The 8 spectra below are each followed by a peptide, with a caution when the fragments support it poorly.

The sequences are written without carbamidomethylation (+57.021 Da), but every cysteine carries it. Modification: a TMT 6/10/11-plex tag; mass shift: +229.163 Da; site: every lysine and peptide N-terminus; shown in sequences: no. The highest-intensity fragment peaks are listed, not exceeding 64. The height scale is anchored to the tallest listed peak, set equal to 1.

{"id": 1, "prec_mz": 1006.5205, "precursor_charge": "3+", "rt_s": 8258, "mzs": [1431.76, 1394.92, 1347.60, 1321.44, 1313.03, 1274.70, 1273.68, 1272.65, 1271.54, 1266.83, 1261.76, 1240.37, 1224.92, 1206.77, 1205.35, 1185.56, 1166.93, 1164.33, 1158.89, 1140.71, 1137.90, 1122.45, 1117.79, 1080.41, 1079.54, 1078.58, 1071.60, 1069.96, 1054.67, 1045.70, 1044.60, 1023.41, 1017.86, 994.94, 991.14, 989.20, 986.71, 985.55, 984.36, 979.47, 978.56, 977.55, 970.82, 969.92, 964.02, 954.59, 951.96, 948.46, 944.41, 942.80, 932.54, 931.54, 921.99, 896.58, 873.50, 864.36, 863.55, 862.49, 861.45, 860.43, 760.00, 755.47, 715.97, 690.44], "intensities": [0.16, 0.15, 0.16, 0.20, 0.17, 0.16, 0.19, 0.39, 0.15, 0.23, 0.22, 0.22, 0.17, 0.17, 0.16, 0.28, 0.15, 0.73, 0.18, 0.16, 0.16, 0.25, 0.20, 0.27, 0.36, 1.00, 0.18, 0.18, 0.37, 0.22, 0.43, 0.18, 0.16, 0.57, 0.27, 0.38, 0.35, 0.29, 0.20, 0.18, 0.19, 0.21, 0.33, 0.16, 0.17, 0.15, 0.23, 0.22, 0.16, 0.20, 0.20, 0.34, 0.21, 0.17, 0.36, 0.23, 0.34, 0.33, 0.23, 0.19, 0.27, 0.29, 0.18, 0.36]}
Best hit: CSLQAAAILDANESHQTDTASQVK with an M+1 precursor (secure)
Backbone bonds with an ion: 11 of 23; Observed mass: 3016.540 Da (M+1 peak)
What each peak is:
690.44 → y4
862.49 → y6
977.55 → y7
1078.58 → y8
1206.77 → y9
715.97 → y11++
860.43 → b6
931.54 → b7
1044.60 → b8
1272.65 → b10
969.92 → b16++
1164.33 → b20++
1271.54 → b22++
932.54 → b7 M+1
1045.70 → b8 M+1
1079.54 → y8 M+1
1273.68 → b10 M+1

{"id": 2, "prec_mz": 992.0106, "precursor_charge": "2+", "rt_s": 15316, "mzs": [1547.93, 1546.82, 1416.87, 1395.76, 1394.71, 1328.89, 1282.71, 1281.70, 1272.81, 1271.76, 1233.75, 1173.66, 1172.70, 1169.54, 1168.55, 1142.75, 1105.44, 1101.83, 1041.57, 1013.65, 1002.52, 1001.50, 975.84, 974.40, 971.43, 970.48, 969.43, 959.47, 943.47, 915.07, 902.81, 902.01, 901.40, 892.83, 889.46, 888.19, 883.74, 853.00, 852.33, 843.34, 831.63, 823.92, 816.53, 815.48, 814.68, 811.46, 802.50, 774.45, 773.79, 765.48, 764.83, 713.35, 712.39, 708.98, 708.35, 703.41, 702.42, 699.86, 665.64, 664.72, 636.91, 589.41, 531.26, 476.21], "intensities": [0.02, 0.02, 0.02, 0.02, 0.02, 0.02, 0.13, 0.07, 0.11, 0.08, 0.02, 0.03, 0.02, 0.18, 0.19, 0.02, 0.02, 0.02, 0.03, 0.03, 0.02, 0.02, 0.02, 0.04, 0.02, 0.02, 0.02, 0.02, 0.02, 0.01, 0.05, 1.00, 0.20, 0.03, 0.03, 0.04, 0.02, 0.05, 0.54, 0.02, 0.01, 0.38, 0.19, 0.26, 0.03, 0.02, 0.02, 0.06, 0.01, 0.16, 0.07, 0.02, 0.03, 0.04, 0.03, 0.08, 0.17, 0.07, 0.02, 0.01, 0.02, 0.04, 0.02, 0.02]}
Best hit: DMIILPEMVGSMVGVY (probable)
Backbone bonds with an ion: 7 of 15; Observed mass: 1982.007 Da
What each peak is:
712.39 → y7
811.46 → y8
1168.55 → y11
1281.70 → y12
589.41 → b3
702.42 → b4
815.48 → b5
1041.57 → b7
1172.70 → b8
1271.76 → b9
1546.82 → b12
1013.65 → a7
703.41 → b4 M+1
1547.93 → b12 M+1

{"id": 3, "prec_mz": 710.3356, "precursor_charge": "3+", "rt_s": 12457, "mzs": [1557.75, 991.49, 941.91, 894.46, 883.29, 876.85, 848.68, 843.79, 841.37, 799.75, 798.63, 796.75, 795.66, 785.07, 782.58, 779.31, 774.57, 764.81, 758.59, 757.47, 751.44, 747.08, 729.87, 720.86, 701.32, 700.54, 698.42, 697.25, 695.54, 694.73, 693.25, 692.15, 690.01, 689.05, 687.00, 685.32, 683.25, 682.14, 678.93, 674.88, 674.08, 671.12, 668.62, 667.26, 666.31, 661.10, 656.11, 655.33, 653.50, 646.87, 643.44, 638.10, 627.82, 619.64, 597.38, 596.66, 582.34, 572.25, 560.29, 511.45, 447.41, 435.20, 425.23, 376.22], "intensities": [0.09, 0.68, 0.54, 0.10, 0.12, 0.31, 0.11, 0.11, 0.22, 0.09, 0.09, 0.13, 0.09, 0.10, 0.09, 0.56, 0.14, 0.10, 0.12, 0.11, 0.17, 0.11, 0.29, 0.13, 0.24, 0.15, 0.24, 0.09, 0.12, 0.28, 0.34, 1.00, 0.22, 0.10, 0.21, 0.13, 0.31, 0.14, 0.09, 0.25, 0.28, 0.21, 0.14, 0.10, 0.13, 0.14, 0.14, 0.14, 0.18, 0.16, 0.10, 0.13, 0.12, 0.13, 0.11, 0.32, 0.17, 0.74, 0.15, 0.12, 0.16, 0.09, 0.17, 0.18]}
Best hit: APLATGEDDDDEVPDLVE (probable)
Backbone bonds with an ion: 7 of 17; Observed mass: 2127.985 Da
What each peak is:
572.25 → y5
671.12 → y6
511.45 → b3
582.34 → b4
683.25 → b5
729.87 → b12++
1557.75 → b13
779.31 → b13++
941.91 → b16++
991.49 → b17++
720.86 → b12-H2O++
655.33 → a5
841.37 → a7

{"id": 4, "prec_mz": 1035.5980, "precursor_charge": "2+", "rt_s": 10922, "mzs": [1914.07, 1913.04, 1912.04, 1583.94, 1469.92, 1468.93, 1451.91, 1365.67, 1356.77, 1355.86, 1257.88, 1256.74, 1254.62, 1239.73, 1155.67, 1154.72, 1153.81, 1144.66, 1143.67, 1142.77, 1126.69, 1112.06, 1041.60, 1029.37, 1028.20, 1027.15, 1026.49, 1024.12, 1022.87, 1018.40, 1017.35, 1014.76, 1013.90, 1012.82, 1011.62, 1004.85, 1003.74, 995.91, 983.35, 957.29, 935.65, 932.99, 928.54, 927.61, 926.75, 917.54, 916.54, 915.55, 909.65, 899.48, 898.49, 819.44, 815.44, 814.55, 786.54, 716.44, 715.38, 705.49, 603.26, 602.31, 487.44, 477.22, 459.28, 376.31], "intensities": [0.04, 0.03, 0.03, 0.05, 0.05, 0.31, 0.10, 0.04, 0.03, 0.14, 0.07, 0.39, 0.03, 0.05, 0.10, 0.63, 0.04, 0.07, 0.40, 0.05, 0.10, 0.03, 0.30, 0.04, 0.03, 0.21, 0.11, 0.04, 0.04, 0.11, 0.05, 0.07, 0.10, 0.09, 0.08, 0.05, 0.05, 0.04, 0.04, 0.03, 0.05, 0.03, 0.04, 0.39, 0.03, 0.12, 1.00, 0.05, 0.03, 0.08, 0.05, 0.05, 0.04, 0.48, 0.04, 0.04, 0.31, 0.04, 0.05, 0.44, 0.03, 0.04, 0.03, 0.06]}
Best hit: GSIDLVINLPNNNTK (secure)
Backbone bonds with an ion: 11 of 14; Observed mass: 2069.181 Da
What each peak is:
376.31 → y1
477.22 → y2
705.49 → y4
819.44 → y5
916.54 → y6
1143.67 → y8
1256.74 → y9
1355.86 → y10
1468.93 → y11
1583.94 → y12
487.44 → b3
602.31 → b4
715.38 → b5
814.55 → b6
927.61 → b7
1041.60 → b8
1154.72 → b9
898.49 → y6-H2O
899.48 → y6-NH3
1011.62 → y7-H2O
1239.73 → y9-NH3
909.65 → b7-H2O
786.54 → a6
1126.69 → a9 or y8-NH3
1451.91 → y11-NH3 or a12
1026.49 → precursor-H2O++
603.26 → b4 M+1
716.44 → b5 M+1
815.44 → b6 M+1
917.54 → y6 M+1
928.54 → b7 M+1
1144.66 → y8 M+1
1155.67 → b9 M+1
1257.88 → y9 M+1
1356.77 → y10 M+1
1469.92 → y11 M+1

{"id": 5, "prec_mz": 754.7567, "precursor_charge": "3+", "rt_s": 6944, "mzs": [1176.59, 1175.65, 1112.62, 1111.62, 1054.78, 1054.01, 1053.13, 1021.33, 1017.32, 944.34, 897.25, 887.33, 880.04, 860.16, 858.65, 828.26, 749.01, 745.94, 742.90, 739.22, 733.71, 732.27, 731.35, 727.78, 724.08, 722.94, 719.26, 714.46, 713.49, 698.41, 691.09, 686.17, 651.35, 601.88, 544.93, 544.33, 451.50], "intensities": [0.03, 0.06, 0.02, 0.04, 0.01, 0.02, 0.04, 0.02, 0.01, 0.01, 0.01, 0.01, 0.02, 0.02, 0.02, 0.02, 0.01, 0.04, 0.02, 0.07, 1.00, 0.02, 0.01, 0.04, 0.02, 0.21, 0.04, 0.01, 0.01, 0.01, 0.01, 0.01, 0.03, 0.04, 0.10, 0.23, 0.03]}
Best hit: M[+15.9949]LENVEVN[+0.9840]GEKPAK (probable)
Backbone bonds with an ion: 6 of 13; Observed mass: 2261.248 Da
What each peak is:
544.33 → y3
451.50 → y4++
601.88 → y7++
651.35 → y8++
733.71 → b4
1175.65 → b8
1176.59 → b8 M+1

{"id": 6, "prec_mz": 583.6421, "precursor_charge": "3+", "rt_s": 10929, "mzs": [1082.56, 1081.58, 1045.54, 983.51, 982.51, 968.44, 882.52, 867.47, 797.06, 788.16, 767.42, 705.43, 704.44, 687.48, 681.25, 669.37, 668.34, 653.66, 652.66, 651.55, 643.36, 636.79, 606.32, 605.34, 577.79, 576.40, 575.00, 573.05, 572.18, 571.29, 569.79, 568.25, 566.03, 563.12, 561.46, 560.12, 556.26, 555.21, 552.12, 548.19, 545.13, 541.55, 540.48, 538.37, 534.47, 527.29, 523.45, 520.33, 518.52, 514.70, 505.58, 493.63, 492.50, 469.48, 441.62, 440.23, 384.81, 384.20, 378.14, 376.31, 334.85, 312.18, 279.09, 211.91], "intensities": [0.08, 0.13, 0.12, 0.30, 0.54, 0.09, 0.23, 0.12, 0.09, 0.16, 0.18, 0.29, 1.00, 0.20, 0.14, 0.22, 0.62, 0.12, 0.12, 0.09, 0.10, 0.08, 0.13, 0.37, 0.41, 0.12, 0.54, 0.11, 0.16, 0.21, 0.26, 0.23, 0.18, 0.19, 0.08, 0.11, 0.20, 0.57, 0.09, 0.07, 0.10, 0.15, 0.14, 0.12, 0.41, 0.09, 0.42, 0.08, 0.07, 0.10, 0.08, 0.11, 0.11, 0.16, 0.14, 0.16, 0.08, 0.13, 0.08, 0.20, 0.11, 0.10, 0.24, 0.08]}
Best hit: DFLVYDVLDQHR (secure)
Backbone bonds with an ion: 9 of 11; Observed mass: 1747.904 Da
What each peak is:
312.18 → y2
440.23 → y3
555.21 → y4
668.34 → y5
334.85 → y5++
767.42 → y6
384.20 → y6++
882.52 → y7
441.62 → y7++
1045.54 → y8
523.45 → y8++
605.34 → b3
704.44 → b4
867.47 → b5
982.51 → b6
1081.58 → b7
541.55 → b7++
788.16 → b11++
577.79 → precursor-H2O+++
556.26 → y4 M+1
606.32 → b3 M+1
669.37 → y5 M+1
705.43 → b4 M+1
983.51 → b6 M+1
1082.56 → b7 M+1

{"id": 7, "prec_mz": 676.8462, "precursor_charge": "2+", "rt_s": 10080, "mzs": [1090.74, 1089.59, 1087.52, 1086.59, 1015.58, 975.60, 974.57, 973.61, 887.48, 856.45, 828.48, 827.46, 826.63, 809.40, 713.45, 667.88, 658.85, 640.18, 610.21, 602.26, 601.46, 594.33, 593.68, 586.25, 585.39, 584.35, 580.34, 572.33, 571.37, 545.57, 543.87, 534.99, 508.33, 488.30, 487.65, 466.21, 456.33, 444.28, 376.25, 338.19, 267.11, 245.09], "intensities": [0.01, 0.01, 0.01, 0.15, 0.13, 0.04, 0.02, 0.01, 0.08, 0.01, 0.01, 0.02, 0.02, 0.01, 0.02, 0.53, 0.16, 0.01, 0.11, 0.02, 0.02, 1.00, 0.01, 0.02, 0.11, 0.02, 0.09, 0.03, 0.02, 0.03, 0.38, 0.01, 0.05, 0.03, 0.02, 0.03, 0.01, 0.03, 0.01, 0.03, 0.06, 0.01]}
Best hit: SQVDDLQATF (favoured)
Observed mass: 1351.678 Da
What each peak is:
267.11 → y2
338.19 → y3
466.21 → y4
887.48 → b6
1015.58 → b7
1086.59 → b8
667.88 → precursor-H2O++
1087.52 → b8 M+1

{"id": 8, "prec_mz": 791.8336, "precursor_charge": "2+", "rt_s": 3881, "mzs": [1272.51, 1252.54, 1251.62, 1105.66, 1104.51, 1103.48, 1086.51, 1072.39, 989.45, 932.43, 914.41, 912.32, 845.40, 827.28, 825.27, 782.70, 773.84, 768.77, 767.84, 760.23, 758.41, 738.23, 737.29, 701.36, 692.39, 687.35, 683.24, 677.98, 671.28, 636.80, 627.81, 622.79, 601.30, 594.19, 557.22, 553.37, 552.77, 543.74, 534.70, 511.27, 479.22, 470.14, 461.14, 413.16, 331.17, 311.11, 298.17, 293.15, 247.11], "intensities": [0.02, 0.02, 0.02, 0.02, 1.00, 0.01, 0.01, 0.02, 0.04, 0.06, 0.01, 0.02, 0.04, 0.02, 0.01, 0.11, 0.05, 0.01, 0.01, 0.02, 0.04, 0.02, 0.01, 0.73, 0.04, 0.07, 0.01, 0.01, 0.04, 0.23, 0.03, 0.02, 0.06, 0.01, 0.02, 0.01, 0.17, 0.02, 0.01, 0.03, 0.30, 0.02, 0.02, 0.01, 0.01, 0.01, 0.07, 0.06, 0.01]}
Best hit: GSHCSSSGDPAEY (secure)
Backbone bonds with an ion: 10 of 12; Observed mass: 1581.653 Da
What each peak is:
311.11 → y2
479.22 → y4
912.32 → y9
511.27 → b3
671.28 → b4
758.41 → b5
845.40 → b6
932.43 → b7
989.45 → b8
1104.51 → b9
552.77 → b9++
601.30 → b10++
1272.51 → b11
636.80 → b11++
701.36 → b12++
293.15 → y2-H2O
1086.51 → b9-H2O
782.70 → precursor-H2O++
1105.66 → b9 M+1

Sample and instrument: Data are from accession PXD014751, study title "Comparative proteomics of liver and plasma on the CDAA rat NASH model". Sample species: Rattus norvegicus. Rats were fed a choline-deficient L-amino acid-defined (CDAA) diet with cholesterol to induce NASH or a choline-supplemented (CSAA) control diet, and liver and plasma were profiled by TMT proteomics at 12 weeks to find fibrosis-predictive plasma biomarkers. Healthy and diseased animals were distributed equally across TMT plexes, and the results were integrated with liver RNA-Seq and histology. The sample: strain: Han Wistar (RjHan:WI); time: 12 weeks on diet; diet: CDAA and CSAA animals mixed in one TMT plex. Enzymatic digestion was performed using trypsin. Instrument = Orbitrap Fusion Lumos; fragmentation = CID. Fragments were measured at unit resolution, so match them within 0.5 m/z.